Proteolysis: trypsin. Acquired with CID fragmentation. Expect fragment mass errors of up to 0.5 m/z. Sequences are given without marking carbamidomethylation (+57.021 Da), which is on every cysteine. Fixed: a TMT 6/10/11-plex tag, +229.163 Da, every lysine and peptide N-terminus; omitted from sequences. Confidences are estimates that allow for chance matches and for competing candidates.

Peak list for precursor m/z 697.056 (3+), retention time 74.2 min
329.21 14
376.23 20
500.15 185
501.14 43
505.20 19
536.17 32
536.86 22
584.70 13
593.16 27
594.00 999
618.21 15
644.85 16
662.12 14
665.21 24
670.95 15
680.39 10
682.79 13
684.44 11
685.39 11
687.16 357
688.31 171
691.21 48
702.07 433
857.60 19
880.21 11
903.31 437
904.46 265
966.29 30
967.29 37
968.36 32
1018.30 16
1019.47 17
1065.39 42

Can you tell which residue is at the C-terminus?
It is lysine (K).

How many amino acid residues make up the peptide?
The peptide has 14 residues.

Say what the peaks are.
376.23 is y1 | 536.17 is b7^2 | 594.00 is b8^2 | 687.16 is b4 | 688.31 is b4 13C | 691.21 is p-H2O^3 | 702.07 is y10^2 | 903.31 is y6 | 904.46 is y6 13C

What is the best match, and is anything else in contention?
TQIDLRDDPSTIEK
Reliability: 99%

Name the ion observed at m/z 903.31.
What appears at m/z 903.31 is y6, namely the last 6 residues (PSTIEK), charge 1+.

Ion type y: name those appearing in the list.
y1, y6 and y10.

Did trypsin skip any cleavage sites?
1; cleavage was missed after R6.

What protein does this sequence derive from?
Cell division control protein 42 homolog (Cdc42, P60766), residues 115 to 128.